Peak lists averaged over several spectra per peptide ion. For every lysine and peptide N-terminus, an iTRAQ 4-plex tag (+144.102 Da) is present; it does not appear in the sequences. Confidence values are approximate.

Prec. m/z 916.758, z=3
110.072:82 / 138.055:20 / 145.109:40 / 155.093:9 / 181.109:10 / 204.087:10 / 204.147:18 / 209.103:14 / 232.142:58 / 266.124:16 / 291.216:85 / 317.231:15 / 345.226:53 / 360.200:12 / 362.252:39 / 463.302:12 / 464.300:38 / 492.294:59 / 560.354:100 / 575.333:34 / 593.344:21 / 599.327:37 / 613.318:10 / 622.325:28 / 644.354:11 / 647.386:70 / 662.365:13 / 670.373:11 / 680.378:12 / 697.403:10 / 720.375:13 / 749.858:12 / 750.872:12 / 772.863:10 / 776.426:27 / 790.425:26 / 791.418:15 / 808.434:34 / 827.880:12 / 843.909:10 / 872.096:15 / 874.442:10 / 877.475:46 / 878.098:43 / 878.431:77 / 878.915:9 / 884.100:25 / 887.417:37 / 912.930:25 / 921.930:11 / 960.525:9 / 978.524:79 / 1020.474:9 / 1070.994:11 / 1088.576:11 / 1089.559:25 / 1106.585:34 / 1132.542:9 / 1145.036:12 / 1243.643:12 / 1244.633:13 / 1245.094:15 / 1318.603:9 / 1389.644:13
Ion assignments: imm. H 110.072, cleaved tag 145.109, int(AH-CO) 181.109, a1 204.147, int(AH) 209.103, b1 232.142, int(HQ) 266.124, y1 291.216, a2 317.231, b2 345.226, y2 362.252, y3 463.302, a3 464.300, b3 492.294, y4 560.354, b4-H2O 575.333, b4 593.344, y10-H2O++ 613.318, y10++ 622.325, y5 647.386, b5-H2O 662.365, b5 680.378, y13++ 750.872, b14-H3PO4++ 772.863, y6 776.426, b6-H2O 790.425, b6-H2O 13C 791.418, b6 808.434, y15++ 843.909, y7 877.475, b7-NH3 878.431, p-H3PO4+++ 884.100, b16-H3PO4++ 887.417, y17-H3PO4++ 921.930, y8 978.524, y9-H2O 1088.576, y9-NH3 1089.559, y9 1106.585, y10 1243.643, y10 13C 1244.633
Candidates:
* SLFTSQSS(ph)GEGEAHQTTESPTAK (confidence 55%)
* SLFTSQS(ph)SGEGEAHQTTESPTAK (confidence 45%)
Protein match: Inactive tyrosine-protein kinase PEAK1 (Peak1, Q69Z38); Protein positions: 818-840; Taxon: Mus musculus

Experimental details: Biological source: Mus musculus. How were the ions fragmented? By HCD.